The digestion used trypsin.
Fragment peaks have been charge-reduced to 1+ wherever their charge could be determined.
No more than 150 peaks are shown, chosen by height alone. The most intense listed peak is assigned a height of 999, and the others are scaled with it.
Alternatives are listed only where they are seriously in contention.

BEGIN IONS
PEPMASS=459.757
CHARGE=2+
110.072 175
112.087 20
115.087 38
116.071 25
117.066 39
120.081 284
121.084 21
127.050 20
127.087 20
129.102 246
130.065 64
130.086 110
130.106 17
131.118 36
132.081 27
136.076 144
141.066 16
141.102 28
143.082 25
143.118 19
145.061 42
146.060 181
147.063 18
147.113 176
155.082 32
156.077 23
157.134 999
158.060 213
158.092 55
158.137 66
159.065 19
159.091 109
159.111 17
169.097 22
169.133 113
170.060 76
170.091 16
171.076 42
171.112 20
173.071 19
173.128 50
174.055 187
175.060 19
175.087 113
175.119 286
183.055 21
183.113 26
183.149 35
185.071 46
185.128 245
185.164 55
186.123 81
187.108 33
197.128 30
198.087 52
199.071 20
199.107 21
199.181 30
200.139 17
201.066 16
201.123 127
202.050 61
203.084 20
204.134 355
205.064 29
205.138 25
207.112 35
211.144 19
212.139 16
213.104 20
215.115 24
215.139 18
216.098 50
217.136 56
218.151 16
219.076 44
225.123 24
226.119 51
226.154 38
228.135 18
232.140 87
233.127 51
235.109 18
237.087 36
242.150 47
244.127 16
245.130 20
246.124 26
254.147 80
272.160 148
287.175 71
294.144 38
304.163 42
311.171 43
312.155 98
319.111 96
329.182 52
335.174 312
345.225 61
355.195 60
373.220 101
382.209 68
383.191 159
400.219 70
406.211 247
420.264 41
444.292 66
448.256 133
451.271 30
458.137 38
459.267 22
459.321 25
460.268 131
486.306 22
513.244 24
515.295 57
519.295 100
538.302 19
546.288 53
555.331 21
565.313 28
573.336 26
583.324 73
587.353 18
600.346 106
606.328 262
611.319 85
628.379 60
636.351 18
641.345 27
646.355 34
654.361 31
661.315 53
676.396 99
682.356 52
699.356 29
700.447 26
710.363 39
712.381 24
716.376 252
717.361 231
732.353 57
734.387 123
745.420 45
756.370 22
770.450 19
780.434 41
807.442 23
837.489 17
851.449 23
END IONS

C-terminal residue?
K, lysine.

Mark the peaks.
147.113 is y1 +K | 204.134 is y2 +G | 335.174 is y3 +M | 406.211 is y4 +A | 519.295 is y5 +L | 606.328 is y6 +S | 734.387 is y7 +Q | 185.128 is b2 +AL | 400.219 is b4 +QS | 129.102 is y1-H2O | 130.086 is y1-NH3 | 186.123 is y2-H2O | 187.108 is y2-NH3 | 716.376 is y7-H2O | 717.361 is y7-NH3 | 382.209 is b4-H2O | 383.191 is b4-NH3 | 157.134 is a2 | 272.160 is internal-SLA | 311.171 is internal-LQS-H2O | 329.182 is internal-LQS | 130.106 is y1-H2O iso1 | 158.137 is a2 iso1 | 205.138 is y2 iso1

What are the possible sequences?
ALQSLAMGK (prob. 0.99)

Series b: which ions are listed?
b2 and b4.

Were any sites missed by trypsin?
Missed cleavages: none.

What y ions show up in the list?
y1, y2, y3, y4, y5, y6 and y7.

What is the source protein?
Cullin-3 isoform X1 (LOC118273232, A0A9R0DAA4, Spodoptera frugiperda), residues 623 to 631; number of other genes with the same peptide: 1.